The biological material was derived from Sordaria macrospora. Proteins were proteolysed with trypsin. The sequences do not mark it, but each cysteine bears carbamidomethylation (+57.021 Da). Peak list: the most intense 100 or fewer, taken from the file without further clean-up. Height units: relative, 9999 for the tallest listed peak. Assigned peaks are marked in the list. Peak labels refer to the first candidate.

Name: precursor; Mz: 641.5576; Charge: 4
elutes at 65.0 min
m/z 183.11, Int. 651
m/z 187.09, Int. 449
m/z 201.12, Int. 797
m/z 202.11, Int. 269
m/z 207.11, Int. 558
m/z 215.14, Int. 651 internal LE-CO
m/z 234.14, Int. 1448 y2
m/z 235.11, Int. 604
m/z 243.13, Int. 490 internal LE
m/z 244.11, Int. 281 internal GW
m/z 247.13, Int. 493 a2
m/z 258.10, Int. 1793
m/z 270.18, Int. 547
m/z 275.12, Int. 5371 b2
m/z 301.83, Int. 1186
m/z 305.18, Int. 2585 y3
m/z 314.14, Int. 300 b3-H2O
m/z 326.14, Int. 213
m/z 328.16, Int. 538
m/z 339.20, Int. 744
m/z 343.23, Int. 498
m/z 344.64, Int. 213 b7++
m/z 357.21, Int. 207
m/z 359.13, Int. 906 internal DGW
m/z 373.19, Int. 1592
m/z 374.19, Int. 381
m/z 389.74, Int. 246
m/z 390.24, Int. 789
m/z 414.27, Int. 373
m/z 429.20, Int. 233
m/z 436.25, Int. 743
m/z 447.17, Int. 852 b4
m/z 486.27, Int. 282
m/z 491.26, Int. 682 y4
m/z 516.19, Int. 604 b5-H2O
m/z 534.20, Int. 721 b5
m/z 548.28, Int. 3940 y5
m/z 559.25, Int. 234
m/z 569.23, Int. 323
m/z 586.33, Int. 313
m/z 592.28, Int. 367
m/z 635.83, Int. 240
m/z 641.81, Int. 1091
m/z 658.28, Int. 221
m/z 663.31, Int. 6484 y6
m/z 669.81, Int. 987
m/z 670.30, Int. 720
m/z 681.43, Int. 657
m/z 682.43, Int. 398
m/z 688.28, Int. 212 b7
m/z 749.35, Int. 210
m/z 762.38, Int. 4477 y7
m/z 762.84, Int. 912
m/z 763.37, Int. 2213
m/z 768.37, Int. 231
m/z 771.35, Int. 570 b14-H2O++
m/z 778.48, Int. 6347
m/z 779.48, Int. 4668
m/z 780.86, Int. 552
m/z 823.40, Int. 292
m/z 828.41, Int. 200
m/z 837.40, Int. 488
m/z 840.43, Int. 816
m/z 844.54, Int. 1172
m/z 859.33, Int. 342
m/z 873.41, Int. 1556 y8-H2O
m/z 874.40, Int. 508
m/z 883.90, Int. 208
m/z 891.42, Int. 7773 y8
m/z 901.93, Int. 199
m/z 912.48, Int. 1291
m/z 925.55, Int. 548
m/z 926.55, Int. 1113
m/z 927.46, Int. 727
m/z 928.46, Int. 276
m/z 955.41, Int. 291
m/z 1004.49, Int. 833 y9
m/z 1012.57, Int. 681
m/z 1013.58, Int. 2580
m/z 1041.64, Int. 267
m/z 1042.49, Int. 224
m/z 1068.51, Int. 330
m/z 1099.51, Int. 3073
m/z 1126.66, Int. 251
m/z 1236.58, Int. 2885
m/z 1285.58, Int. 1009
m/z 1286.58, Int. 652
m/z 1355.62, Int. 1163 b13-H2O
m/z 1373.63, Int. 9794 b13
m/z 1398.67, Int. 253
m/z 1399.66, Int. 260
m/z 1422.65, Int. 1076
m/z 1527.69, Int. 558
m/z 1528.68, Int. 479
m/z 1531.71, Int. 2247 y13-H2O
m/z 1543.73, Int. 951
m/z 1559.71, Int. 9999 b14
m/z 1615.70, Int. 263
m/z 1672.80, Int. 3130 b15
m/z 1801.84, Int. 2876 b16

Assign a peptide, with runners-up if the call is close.
HHGDSPGAVRPFDWLEVDGWASK 99%
Likely also present: GVISFPPAVAPVK (2+), giving 270.18 b3; 343.23 y3; 357.21 b4; 414.27 y4; 681.43 y7; 778.48 y8; 925.55 y9